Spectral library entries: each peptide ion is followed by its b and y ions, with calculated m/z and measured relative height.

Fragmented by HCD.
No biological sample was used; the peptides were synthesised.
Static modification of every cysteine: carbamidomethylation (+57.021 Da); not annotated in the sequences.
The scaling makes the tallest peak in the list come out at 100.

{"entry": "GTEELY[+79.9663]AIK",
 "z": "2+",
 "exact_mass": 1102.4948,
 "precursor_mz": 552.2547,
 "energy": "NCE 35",
 "mzs": [574.264, 687.348, 147.113, 331.234, 159.076, 260.197, 816.390, 945.433, 344.177, 288.119, 417.162],
 "intensities": [100, 74, 50, 41, 35, 25, 20, 20, 12, 6, 3],
 "ann": ["y4", "y5", "y1", "y3", "b2", "y2", "y6", "y7", "y5 2+", "b3", "b4"]}

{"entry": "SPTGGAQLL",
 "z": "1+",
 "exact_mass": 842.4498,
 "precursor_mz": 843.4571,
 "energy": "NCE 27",
 "mzs": [712.362, 599.278, 471.220, 400.183, 373.245, 558.325, 756.425, 659.372, 245.186, 185.092, 286.140, 343.161],
 "intensities": [100, 91, 45, 15, 14, 13, 11, 8, 5, 4, 4, 4],
 "ann": ["b8", "b7", "b6", "b5", "y3", "y6", "y8", "y7", "y2", "b2", "b3", "b4"]}

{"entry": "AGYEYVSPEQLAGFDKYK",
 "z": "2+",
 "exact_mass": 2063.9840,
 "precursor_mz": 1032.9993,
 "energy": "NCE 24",
 "mzs": [1382.695, 1295.663, 584.235, 683.304, 1481.763, 421.172, 770.336, 822.917, 757.388, 828.425, 887.438, 438.271, 1644.827, 292.129, 941.509, 553.298, 691.851, 310.176, 968.970, 1237.573, 1308.611, 1069.568, 147.113, 700.366, 1124.490, 648.335, 741.385, 996.431, 1198.610, 1512.701, 878.415, 959.947, 997.481, 1627.728, 1773.869, 1918.886],
 "intensities": [100, 81, 33, 32, 29, 25, 25, 21, 20, 17, 14, 12, 11, 10, 10, 9, 9, 7, 7, 7, 6, 5, 4, 4, 4, 3, 3, 3, 3, 3, 2, 2, 2, 2, 2, 2],
 "ann": ["y12", "y11", "b5", "b6", "y13", "b4", "b7", "y14 2+", "y6", "y7", "y15 2+", "y3", "y14", "b3", "y8", "y4", "y12 2+", "y2", "y16 2+", "b11", "b12", "y9", "y1", "y5", "b10", "y11 2+", "y13 2+", "b9", "y10", "b14", "b16 2+", "b17 2+", "y17 2+", "b15", "y15", "b17"]}

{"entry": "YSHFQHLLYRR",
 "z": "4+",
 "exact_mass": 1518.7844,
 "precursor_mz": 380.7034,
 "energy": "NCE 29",
 "mzs": [566.822, 423.904, 360.729, 452.914, 493.288, 429.259, 175.119, 304.187, 607.367, 286.508, 494.283, 378.217, 720.452, 305.149, 388.162, 535.230],
 "intensities": [100, 43, 28, 23, 23, 22, 15, 12, 6, 5, 5, 3, 3, 2, 2, 2],
 "ann": ["y8 2+", "y9 3+", "y5 2+", "y10 3+", "y7 2+", "y6 2+", "y1", "y4 2+", "y4", "y6 3+", "y3", "y8 3+", "y5", "b7 3+", "b3", "b4"]}

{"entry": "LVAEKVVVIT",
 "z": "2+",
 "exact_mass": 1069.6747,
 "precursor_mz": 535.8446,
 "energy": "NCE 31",
 "mzs": [739.471, 838.540, 213.160, 120.066, 640.403, 233.150, 858.529, 541.334, 413.239, 951.624, 370.239],
 "intensities": [100, 92, 47, 44, 32, 28, 24, 14, 8, 8, 5],
 "ann": ["b7", "b8", "b2", "y1", "b6", "y2", "y8", "b5", "b4", "b9", "b7 2+"]}

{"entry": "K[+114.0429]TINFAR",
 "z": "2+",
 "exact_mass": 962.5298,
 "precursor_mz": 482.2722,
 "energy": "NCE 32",
 "mzs": [620.352, 721.399, 507.267, 175.119, 393.224, 246.156, 344.193, 457.277, 718.388, 571.320],
 "intensities": [100, 93, 44, 15, 15, 12, 7, 4, 2, 1],
 "ann": ["y5", "y6", "y4", "y1", "y3", "y2", "b2", "b3", "b5", "b4"]}